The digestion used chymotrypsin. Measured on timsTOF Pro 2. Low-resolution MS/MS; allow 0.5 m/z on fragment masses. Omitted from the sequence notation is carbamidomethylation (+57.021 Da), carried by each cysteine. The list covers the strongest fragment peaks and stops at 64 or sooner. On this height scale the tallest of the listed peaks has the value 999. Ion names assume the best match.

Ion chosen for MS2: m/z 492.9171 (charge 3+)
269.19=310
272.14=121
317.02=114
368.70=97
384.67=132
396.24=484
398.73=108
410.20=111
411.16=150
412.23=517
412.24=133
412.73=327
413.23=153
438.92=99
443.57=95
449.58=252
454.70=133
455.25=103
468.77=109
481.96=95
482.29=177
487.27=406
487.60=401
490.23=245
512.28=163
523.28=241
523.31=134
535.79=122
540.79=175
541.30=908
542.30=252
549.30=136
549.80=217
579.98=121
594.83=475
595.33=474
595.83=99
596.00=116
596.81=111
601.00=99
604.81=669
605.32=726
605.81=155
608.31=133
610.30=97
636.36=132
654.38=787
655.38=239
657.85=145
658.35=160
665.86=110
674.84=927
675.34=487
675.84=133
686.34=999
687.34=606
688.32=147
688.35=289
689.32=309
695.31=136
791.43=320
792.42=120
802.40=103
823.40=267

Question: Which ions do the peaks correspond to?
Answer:
ion	m/z
y2	269.19
b2-NH3	272.14
y7^2+	396.24
b8^2+	412.23
b9^2+	468.77
prec-H2O^3+	487.27
b5	490.23
b10^2+	512.28
b11^2+	540.79
y5	541.30
y5 isotope	542.30
y12^2+	594.83
b12^2+	604.81
y6-H2O	636.36
y6	654.38
y6 isotope	655.38
y13^2+	674.84
b7	686.34
y7	791.43
y7 isotope	792.42
b8	823.40

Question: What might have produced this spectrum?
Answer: KCGSGPVHISGQHL 0.99